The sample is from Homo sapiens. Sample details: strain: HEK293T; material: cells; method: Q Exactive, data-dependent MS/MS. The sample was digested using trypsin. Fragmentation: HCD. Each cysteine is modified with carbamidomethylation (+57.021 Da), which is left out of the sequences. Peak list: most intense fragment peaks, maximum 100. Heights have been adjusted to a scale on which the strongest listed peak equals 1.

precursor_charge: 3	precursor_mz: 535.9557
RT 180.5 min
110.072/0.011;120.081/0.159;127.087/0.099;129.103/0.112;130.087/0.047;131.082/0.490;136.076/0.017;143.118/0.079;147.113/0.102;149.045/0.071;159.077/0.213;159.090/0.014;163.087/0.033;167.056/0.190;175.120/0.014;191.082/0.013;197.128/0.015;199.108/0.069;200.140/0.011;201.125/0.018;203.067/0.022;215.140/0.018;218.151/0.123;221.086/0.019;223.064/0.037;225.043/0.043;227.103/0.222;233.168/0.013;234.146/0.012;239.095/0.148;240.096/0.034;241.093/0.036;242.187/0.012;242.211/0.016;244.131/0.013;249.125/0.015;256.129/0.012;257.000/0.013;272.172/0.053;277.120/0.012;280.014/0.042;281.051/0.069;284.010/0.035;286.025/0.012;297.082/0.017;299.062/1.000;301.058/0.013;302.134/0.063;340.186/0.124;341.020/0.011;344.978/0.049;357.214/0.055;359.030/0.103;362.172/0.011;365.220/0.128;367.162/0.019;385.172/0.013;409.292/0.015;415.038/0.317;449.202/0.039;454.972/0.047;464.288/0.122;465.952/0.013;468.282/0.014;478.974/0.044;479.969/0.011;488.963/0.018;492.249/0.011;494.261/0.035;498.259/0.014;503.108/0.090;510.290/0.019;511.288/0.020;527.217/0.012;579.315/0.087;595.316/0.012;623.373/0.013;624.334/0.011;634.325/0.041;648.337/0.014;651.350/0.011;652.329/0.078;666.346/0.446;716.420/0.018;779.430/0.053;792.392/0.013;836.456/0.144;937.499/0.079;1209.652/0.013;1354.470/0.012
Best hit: SAPELK(carb)TGISDVFAK
Posterior probability: 0.99
Modifications: carbamylation on K6 | Theoretical neutral mass: 1604.8410 Da
Peak labels:
120.081  imm F
129.103  y1-H2O+
130.087  y1-NH3+
131.082  a2+
147.113  y1+
159.077  b2+
200.140  y2-H2O+
201.125  y2-NH3+
218.151  y2+
256.129  b3+
302.134  int(SDV)
340.186  int(PEL)
362.172  int(DVF)
365.220  y3+
367.162  b4-H2O+
385.172  b4+
449.202  int(SDVF)
464.288  y4+
498.259  b5+
511.288  int(PELK(carb))
579.315  y5+
648.337  y6-H2O+
651.350  b6-H2O+
652.329  b6-NH3+
666.346  y6+
779.430  y7+
836.456  y8+
937.499  y9+